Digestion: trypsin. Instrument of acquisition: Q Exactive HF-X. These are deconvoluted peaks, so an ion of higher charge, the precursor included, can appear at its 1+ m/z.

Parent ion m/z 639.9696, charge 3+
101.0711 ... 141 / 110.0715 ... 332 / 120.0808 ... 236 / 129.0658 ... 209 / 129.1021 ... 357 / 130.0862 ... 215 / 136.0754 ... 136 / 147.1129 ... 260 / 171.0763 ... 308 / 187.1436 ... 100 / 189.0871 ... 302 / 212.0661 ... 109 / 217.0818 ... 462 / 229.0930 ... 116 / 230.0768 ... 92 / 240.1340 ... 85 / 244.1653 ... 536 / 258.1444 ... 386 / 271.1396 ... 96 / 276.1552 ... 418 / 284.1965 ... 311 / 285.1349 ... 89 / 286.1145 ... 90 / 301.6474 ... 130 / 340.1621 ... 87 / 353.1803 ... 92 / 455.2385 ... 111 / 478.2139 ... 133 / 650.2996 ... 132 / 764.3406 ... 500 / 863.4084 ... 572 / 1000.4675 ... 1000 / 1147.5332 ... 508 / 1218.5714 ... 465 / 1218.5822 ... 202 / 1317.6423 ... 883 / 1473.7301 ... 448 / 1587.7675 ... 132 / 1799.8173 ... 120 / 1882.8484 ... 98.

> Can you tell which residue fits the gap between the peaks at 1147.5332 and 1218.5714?
The two peaks differ by 71.0382; this matches alanine (A), residue mass 71.0371.

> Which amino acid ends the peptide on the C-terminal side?
It is lysine (K).

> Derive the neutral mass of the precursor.
The neutral mass is 1916.887 Da, from (m/z − 1.00728) × 3.

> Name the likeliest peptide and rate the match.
{"TDNNGVVAFHVNTASDEK": 0.99}

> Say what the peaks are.
110.07: imm. H
120.08: imm. F
129.10: y1-H2O
130.09: y1-NH3
147.11: y1
189.09: a2
217.08: b2
229.09: internal NN
230.08: internal DN
258.14: y2-H2O
271.14: internal NGV
276.16: y2
285.13: internal FH
286.11: internal NNG
455.24: internal VAFH
478.21: y4
650.30: y6
764.34: y7
863.41: y8
1000.47: y9
1147.53: y10
1218.57: y11
1317.64: y12
1473.73: y14
1587.77: y15
1799.82: y17-NH3